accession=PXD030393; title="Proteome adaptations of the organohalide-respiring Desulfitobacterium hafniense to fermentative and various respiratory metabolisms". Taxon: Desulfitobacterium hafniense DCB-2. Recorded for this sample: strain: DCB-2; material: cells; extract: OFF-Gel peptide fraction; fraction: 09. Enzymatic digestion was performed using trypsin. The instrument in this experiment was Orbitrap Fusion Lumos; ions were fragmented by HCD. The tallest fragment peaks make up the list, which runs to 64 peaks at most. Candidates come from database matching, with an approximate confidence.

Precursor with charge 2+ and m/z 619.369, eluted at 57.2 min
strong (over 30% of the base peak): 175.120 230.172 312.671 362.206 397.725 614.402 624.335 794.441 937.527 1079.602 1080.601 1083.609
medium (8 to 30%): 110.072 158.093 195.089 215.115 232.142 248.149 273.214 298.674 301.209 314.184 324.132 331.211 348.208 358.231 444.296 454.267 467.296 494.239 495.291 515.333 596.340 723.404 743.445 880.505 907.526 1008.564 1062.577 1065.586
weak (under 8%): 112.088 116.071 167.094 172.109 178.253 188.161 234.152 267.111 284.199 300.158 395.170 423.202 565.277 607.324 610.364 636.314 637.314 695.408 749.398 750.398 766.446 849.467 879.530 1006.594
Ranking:
* (+229.16)-AGHEVALVGR (confidence 0.99)
Mods: a TMT 6/10/11-plex tag on the N-terminus
Chemical formula: C51[13C]4H93N16[15N]O15
Calculated mass: 1236.7142 Da
Intensity explained: 62%
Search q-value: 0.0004
Protein: Glycerol-3-phosphate dehydrogenase [NAD(P)+] (gpsA, Q24VA4)
Protein's organism: Desulfitobacterium hafniense
Observed mass: 1236.723 Da
Matched peaks:
397.725	b6++
362.206	b5++
230.172	tag ion
624.335	b4
794.441	b6
937.527	y9
614.402	y6
175.120	y1
495.291	b3
723.404	b5
907.526	b7
743.445	y7
358.231	b2
301.209	b1
273.214	a1
467.296	a3
515.333	y5
880.505	y8
215.115	y2-NH3
232.142	y2
158.093	y1-NH3
324.132	internal GHE
110.072	imm. H
454.267	b7++
596.340	a4
314.184	y3-NH3
331.211	y3
195.089	internal GH
444.296	y4
695.408	a5
267.111	internal HE
284.199	internal VAL
610.364	precursor-H2O++
1006.594	b8
879.530	a7
423.202	internal GHEV
300.158	internal EVA
112.088	imm. R-NH3
766.446	a6
167.094	internal GH-CO